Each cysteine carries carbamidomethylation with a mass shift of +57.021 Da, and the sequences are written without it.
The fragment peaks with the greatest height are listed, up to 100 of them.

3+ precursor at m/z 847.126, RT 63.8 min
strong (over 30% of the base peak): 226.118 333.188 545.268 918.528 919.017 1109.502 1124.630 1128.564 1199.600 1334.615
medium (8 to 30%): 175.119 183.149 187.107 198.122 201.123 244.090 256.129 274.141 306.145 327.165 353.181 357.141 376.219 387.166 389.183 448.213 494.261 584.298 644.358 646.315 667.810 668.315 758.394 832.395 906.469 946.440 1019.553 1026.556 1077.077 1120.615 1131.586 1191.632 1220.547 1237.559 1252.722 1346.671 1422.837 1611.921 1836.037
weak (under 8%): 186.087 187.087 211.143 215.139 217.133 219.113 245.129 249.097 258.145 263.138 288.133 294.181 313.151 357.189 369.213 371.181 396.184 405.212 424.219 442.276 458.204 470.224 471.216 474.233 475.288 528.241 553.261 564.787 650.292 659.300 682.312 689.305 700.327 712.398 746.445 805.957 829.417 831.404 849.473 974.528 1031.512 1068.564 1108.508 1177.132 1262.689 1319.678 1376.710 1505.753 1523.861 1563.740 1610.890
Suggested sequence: SVSLTSEPQSTGIKPEELTLGPLR, probability 99%
Molecular formula: C110H187N29O39; Monoisotopic mass: 2538.3541 Da; Intensity explained: 24%; Cleavages seen: 12 of 23; Precursor neutral mass: 2538.356 Da; Stretches of unproven order: S1-V2, S6-E7, P8-Q9, G12-I13, P15-L20, G21-L23
Assigned peaks: 175.12 = y1, 187.11 = b2, 256.13 = b3-H2O, 274.14 = b3, 313.15 = internal PQS, 369.21 = b4-H2O, 442.28 = y4, 471.22 = internal PQSTG, 805.96 = y15^2, 918.53 = y17^2, 974.53 = y18-NH3^2, 1026.56 = y19^2, 1068.56 = y20-NH3^2, 1077.08 = y20^2, 1124.63 = y10, 1177.13 = y22^2, 1252.72 = y11, 1422.84 = y13, 1523.86 = y14, 1610.89 = y15, 1836.04 = y17

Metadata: Sample from Ovis aries. The sample: strain: hair sheep. Digest: trypsin. Instrument for these spectra: Q Exactive Plus.